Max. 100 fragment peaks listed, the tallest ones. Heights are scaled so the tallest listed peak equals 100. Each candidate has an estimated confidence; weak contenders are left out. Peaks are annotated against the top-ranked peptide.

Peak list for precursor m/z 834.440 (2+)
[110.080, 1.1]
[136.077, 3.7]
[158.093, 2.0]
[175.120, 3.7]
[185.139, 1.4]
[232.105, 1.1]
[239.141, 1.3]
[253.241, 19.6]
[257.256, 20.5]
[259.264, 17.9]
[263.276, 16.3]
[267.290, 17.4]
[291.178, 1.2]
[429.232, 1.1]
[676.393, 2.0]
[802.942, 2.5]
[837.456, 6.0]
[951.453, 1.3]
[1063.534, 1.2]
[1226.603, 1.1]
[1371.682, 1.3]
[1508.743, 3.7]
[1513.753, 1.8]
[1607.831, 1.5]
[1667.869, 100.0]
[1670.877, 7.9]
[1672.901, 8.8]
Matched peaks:
mz,ion
175.120,y1 +R
1063.534,b6
1226.603,b7 +Y
158.093,y1-NH3
1667.869,precursor
136.077,imm(Y)
Candidates, best first: {"(tmtpro)-EEQC(cam)VLYLGPR": "90%"}
Chemical formula: C67[13C]7H119N17[15N]2O22S
Monoisotopic mass: 1666.8673 Da
Backbone bonds with an ion: 3 of 10
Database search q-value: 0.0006
Precursor neutral mass: 1666.865 Da

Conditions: Sample source (organism): Cricetulus griseus. Recorded for this sample: run type: fraction series; strain: CHO-K1 GS; material: cells; extract: tryptic peptides, high pH reversed-phase fraction; fraction: fraction 2. Digested with trypsin. Analysis was carried out on timsTOF Pro.